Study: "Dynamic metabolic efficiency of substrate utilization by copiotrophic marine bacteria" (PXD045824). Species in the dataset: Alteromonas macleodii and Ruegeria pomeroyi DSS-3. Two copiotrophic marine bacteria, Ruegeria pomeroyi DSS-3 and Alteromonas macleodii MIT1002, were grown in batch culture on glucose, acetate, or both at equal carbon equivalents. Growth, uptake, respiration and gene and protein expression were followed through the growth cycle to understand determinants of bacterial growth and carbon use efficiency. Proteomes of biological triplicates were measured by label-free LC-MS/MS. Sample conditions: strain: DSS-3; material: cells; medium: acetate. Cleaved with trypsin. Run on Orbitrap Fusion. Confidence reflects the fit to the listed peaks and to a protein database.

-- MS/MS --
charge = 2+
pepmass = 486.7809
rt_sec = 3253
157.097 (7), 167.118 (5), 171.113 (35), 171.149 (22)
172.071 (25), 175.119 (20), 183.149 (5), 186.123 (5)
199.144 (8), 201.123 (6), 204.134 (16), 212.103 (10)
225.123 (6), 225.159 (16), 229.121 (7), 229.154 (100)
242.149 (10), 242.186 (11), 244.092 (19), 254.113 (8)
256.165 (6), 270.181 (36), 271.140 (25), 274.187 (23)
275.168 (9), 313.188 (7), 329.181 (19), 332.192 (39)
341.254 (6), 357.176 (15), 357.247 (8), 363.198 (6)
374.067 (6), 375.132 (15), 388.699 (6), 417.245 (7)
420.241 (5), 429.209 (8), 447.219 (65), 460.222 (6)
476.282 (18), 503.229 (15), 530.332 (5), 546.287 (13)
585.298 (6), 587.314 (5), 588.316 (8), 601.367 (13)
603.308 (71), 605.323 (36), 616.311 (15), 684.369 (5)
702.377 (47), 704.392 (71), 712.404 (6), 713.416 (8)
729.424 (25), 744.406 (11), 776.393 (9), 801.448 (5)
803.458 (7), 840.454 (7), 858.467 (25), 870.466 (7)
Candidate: KMAGDIKPL
Conf.: high, 90%
Molecular formula: C43H77N11O12S
Monoisotopic mass: 971.5474 Da
Error: -0.1 ppm
Explained intensity: 15%
From protein: Cold shock family protein (SPO1275, Q5LTY5)
Protein's organism: Ruegeria pomeroyi
Neutral mass: 971.547 Da
Order not fixed by the main ion series: K1-M2, A3-D5, P8-L9
Identified fragments:
ion	m/z
y2+	229.154
y3+	357.247
y7+	713.416
b5+	503.229
b6+	616.311
b7+	744.406
a6+	588.316
Probably co-isolated: NGVVELTSR, 2+, precursor 487.77. Ions: b2+ 172.071, y1+ 175.119, b3+ 271.140, y3+ 363.198, y4+ 476.282, y5+ 605.323, y6+ 704.392, y7+ 803.458